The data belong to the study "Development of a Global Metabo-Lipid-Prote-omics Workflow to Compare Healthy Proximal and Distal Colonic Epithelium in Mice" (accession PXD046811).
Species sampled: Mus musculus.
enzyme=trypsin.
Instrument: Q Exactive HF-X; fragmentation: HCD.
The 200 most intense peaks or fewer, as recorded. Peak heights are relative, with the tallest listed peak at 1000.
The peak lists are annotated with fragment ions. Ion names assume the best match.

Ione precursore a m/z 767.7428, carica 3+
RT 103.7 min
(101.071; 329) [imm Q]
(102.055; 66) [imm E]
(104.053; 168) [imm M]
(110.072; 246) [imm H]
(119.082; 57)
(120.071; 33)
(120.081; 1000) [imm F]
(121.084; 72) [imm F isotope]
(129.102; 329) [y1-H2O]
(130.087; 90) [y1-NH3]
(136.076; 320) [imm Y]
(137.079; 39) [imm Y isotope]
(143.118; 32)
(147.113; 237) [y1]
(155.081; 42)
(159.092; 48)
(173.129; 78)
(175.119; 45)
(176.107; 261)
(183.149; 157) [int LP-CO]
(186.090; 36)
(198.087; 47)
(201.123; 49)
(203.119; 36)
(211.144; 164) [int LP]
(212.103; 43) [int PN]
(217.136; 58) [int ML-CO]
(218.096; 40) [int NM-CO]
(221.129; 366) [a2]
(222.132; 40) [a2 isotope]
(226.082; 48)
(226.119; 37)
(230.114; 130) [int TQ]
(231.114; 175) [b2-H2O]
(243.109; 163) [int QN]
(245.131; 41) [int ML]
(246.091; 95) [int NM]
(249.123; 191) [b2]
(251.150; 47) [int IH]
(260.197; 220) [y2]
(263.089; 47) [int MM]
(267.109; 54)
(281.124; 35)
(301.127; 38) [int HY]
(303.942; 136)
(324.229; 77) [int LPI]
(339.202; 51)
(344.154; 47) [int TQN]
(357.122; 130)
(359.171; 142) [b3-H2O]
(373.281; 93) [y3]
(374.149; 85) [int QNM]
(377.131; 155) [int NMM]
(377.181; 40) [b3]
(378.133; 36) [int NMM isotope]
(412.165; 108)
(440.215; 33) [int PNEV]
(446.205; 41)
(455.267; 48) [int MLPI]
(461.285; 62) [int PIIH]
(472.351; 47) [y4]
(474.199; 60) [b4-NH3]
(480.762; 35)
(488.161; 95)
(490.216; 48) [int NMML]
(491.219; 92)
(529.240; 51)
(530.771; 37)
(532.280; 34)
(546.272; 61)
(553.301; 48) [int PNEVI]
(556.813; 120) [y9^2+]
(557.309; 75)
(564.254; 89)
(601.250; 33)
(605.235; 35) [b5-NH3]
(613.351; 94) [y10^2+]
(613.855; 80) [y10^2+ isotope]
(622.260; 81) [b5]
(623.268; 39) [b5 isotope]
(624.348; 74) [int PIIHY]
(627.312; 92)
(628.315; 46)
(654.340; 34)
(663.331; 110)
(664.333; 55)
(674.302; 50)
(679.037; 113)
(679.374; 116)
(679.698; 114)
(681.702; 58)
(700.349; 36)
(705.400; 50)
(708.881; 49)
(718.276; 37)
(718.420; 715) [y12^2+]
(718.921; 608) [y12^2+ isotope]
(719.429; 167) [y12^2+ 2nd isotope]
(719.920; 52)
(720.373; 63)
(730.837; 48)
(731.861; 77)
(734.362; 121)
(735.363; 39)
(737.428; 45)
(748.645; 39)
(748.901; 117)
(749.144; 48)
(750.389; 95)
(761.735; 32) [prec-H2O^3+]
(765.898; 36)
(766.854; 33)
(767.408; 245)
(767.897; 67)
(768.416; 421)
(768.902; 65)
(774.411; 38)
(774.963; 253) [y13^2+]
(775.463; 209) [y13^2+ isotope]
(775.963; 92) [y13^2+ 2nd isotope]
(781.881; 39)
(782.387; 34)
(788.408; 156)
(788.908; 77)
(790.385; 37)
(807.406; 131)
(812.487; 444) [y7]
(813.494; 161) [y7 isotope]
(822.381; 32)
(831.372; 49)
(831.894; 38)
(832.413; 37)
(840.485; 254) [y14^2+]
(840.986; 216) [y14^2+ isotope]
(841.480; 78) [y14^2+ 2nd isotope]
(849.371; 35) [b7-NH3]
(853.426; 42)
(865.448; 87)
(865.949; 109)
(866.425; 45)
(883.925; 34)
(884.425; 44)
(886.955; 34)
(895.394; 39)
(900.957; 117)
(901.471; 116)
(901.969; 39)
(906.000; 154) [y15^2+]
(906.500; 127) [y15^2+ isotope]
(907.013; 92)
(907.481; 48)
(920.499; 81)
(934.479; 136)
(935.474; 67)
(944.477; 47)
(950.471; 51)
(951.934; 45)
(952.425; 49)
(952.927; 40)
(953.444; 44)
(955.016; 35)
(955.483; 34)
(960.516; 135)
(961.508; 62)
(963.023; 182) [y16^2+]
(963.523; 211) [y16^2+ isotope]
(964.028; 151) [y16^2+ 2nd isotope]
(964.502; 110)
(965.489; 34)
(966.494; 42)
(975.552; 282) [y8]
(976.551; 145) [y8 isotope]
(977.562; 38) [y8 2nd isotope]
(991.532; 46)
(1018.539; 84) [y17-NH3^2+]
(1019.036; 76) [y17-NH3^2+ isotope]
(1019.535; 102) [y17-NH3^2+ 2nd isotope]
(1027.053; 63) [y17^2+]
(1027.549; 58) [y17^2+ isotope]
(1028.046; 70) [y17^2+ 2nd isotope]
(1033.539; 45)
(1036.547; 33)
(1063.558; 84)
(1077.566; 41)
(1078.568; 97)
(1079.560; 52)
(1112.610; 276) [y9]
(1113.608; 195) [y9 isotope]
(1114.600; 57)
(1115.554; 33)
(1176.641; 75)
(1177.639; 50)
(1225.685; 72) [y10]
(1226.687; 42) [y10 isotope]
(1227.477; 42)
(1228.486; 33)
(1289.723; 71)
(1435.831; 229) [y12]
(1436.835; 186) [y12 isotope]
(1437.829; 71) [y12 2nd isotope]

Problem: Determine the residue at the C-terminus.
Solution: Lysine, symbol K.

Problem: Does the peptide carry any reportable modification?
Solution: No, none.

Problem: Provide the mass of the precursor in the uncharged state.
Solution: (m/z − 1.00728) × 3 = 2300.207 Da.

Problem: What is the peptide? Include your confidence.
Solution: FTQNMMLPIIHYPNEVIIK [99%]

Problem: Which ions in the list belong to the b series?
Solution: b2, b3 and b5.